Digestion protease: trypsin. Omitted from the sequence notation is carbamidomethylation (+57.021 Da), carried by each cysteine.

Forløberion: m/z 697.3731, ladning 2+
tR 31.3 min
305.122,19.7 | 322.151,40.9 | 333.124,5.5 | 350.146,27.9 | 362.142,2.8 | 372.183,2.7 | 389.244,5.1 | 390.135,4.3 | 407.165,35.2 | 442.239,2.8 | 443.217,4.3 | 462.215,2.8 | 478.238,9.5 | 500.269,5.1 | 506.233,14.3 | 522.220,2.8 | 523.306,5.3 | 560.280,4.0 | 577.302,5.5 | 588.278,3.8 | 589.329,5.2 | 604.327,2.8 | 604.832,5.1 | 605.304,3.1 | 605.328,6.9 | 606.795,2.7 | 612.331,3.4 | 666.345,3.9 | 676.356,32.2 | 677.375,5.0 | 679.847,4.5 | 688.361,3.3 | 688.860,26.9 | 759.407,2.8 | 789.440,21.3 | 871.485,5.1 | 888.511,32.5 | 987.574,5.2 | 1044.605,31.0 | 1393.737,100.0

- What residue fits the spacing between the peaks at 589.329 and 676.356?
  The step is 87.027; serine (S) has residue mass 87.032 and matches it.

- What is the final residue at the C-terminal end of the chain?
  K = lysine.

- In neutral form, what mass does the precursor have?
  With 1.00728 as the proton mass, (m/z − 1.00728) × 2 = 1392.732 Da.

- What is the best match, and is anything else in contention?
  - WYGVVLSAENKK [0.99]

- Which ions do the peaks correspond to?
  a2 322.151; b2 350.146; internal ENK 372.183; y3 389.244; b3 407.165; a4 478.238; y4-18 500.269; b4 506.233; y5 589.329; y11(2+) 604.327; b5 605.304; y6 676.356; precursor-18(2+) 688.361; precursor-17(2+) 688.860; y7 789.440; y8-17 871.485; y8 888.511; y9 987.574; y10 1044.605; precursor 1393.737

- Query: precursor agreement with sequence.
  With a calculated m/z of 697.3774, the error comes to -6.1 ppm.